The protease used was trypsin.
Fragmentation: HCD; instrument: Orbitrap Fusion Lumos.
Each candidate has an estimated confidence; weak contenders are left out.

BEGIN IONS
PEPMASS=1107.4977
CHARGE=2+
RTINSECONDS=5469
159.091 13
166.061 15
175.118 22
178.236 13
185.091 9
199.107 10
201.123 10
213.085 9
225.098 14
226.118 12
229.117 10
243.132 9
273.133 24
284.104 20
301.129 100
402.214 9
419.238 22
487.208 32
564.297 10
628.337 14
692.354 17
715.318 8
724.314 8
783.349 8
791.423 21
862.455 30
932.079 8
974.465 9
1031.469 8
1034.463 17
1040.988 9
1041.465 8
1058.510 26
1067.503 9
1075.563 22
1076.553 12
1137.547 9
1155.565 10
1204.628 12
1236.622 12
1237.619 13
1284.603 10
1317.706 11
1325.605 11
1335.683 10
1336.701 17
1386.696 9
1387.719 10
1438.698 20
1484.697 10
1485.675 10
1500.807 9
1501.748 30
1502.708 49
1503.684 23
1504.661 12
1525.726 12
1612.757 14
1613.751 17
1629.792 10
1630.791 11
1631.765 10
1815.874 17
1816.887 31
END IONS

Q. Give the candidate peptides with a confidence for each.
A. YHWQDS[Phospho]LENVAVC[Carbamidomethyl]LPFR (secure, 99%)

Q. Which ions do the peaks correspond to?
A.
ion	m/z
imm. W	159.091
y1	175.118
internal LE	243.132
a2	273.133
b2	301.129
y3-NH3	402.214
y3	419.238
b3	487.208
y5	692.354
y6	791.423
y7	862.455
parent-H3PO4++	1058.510
y9	1075.563
y10	1204.628
y11	1317.706
b11-H3PO4	1325.605
y12-H3PO4	1386.696
y12	1484.697
y13-H3PO4	1501.748
y14-H3PO4	1629.792
y14-H3PO4 isotope	1630.791
y15-H3PO4	1815.874
y15-H3PO4 isotope	1816.887

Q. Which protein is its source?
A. Protein ZNF365 (Znf365, Q8BG89), residues 11 to 27; it is shared, with other genes numbering 1.

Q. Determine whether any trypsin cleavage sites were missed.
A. No site was missed.